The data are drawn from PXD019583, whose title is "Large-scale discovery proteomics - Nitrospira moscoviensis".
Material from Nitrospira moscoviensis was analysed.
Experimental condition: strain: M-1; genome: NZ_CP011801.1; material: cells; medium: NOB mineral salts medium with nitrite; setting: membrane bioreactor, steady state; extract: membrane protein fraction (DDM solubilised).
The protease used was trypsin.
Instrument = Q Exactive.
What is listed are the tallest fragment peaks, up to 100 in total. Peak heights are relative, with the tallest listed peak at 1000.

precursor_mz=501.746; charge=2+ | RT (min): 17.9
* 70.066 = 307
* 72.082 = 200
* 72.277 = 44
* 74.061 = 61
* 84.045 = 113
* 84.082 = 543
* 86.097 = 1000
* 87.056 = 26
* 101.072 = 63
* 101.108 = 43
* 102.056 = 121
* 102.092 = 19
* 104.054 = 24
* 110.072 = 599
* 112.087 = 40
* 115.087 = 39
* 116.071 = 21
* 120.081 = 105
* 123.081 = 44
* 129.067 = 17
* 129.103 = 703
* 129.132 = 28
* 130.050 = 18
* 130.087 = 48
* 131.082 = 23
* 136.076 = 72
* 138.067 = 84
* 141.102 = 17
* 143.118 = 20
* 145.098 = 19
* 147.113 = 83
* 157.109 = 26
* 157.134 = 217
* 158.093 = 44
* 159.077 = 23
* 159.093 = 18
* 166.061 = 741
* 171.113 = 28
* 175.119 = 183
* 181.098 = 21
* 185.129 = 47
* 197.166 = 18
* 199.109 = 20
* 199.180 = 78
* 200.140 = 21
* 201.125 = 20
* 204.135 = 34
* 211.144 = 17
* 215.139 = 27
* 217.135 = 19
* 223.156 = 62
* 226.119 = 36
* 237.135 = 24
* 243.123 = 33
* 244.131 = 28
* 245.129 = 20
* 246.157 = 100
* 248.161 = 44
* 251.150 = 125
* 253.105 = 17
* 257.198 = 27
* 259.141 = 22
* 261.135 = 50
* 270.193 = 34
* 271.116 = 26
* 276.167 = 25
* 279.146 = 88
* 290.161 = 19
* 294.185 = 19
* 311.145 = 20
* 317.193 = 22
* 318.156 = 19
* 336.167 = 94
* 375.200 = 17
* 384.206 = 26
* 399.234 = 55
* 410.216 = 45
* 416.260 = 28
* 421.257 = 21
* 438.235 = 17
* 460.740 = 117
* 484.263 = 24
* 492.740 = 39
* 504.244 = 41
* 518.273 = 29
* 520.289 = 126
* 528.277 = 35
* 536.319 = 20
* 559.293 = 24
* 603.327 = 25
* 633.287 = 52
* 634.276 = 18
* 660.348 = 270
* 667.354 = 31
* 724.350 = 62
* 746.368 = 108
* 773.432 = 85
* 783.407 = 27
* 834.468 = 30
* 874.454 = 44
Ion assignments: 276.167 -> y2 | 520.289 -> y4 | 724.350 -> y6 | 166.061 -> b1 | 279.146 -> b2 | 336.167 -> b3 | 102.056 -> y1-18 | 259.141 -> y2-17 | 603.327 -> y5-64 | 660.348 -> y6-64 | 773.432 -> y7-64 | 410.216 -> y7-18^2 | 261.135 -> b2-18 | 318.156 -> b3-18 | 138.067 -> a1 | 251.150 -> a2 | 492.740 -> p-18^2 | 143.118 -> int LG-28 | 171.113 -> int LG | 217.135 -> int PF-28 | 245.129 -> int PF | 70.066 -> P immonium | 74.061 -> T immonium | 86.097 -> L/I immonium | 104.054 -> M immonium | 110.072 -> H immonium | 112.087 -> R-17 immonium | 120.081 -> F immonium
Peptide candidates:
1. (+27.99)-HLGM(+15.99)PFRT (highly likely)
Mods: formylation on the N-terminus and oxidation on M4 | Elemental formula: C44H67N13O12S | Cleavages seen: 5 of 7 | Precursor neutral mass: 1001.477 Da | Residues whose order the peaks leave open: P5-F6, R7-T8